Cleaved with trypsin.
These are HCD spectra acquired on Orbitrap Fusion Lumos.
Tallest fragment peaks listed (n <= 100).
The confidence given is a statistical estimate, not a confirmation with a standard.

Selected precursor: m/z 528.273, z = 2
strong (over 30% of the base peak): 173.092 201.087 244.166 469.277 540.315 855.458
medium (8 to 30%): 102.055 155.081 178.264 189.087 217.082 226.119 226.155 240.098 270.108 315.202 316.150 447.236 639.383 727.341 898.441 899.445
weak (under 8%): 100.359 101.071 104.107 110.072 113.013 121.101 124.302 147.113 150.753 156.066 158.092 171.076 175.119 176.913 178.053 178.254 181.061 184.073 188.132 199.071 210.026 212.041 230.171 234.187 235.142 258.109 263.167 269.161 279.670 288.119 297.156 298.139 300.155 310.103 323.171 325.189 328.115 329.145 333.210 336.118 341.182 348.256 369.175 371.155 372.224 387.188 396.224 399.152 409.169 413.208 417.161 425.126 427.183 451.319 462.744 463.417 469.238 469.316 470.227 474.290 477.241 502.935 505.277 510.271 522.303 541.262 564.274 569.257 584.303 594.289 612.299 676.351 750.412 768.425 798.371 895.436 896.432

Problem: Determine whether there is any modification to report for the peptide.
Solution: Yes; acetylation on the N-terminus and a TMTpro tag on K7.

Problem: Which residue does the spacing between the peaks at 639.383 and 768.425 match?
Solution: The separation is 129.042, consistent with glutamate (E) at residue mass 129.043.

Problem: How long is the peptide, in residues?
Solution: Number of residues: 7.

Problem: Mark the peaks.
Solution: a1+ at 102.06; a2+ at 173.09; b2+ at 201.09; b3-H2O+ at 270.11; b3+ at 288.12; b4-H2O+ at 399.15; b4+ at 417.16; y1+ at 451.32; y3+ at 639.38; y4-H2O+ at 750.41; y4+ at 768.43; y5+ at 855.46

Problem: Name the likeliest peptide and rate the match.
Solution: (+42.01)-SASEGMK(+304.21) [95%]

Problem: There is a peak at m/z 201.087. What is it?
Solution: For m/z 201.087, the assignment is b2+: the first 2 residues (SA), charge 1+.